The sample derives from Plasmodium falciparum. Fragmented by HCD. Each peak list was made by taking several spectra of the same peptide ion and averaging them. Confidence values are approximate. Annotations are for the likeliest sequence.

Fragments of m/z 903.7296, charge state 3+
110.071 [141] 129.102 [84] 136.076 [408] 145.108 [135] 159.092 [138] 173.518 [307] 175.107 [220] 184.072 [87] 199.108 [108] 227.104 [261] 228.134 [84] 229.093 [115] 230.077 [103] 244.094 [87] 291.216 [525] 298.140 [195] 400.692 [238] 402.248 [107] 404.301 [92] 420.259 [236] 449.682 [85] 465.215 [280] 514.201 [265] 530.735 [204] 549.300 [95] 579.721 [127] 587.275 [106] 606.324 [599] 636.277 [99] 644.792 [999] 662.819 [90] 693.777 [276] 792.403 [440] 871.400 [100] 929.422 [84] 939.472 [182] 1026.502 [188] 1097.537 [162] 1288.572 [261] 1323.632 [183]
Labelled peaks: 291.216 [y1], 420.259 [y2], 549.300 [y3], 606.324 [y4], 792.403 [y5], 939.472 [y6], 1026.502 [y7], 1097.537 [y8], 1323.632 [y10], 449.682 [b6(2+)], 514.201 [b7(2+)], 579.721 [b8(2+)], 693.777 [b10(2+)], 402.248 [y2-H2O], 400.692 [b6-H3PO4(2+)], 929.422 [b7-H3PO4], 465.215 [b7-H3PO4(2+)], 530.735 [b8-H3PO4(2+)], 587.275 [b9-H3PO4(2+)], 1288.572 [b10-H3PO4], 644.792 [b10-H3PO4(2+)], 199.108 [int PE-CO], 227.104 [int PE], 230.077 [int ND], 298.140 [int PEA], 159.092 [imm W], 145.108 [intact tag]
Best match: (itraq4)-S(ph)NSRNDEMLDPEASFWGEEK(itraq4)
Confidence in the match: medium, 70%
Lower-ranked matches: (itraq4)-SNS(ph)RNDEMLDPEASFWGEEK(itraq4) [very low, 30%]